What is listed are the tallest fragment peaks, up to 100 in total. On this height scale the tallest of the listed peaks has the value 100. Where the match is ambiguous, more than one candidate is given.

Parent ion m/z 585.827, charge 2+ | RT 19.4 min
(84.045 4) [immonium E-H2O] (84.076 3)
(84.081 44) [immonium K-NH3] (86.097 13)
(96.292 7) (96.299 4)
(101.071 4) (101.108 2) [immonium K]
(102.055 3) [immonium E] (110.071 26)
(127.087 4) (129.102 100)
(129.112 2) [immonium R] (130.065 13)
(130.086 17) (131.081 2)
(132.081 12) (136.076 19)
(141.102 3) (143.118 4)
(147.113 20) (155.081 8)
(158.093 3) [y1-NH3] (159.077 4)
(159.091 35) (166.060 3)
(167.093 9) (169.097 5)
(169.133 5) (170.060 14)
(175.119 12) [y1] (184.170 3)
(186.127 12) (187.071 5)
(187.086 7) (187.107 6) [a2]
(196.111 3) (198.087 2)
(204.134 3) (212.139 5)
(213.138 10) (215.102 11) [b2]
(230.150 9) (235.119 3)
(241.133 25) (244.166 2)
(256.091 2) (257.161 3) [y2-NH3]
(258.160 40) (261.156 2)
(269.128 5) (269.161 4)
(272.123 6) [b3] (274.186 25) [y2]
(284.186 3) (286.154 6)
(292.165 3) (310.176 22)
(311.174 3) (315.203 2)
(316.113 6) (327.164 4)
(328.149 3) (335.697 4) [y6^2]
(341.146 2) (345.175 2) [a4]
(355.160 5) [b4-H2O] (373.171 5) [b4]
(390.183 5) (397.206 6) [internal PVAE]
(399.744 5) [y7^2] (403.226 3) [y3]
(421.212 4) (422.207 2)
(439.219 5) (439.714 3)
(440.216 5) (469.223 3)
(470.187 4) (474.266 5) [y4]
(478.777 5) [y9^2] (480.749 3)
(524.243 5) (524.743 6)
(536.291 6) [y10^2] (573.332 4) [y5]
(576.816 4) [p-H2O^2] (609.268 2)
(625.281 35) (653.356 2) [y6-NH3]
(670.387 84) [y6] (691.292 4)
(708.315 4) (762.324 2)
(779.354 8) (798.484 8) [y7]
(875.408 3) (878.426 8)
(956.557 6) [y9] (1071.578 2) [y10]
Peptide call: VDGTKPVAEVR
Reliability: 99%
Modifications: none | Molecular formula: C50H87N15O17 | Monoisotopic mass: 1169.6404 Da | Matched intensity: 30% | Bond coverage: 10 of 10 | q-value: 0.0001 | Source protein: Adenylate kinase (adk, P69442) | Species: Escherichia coli | Residues whose order the peaks leave open: none

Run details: The sample under study is from Escherichia coli. The peptides come from proteins digested with trypsin. The fragmentation method was HCD, and the measurements were made on Q Exactive.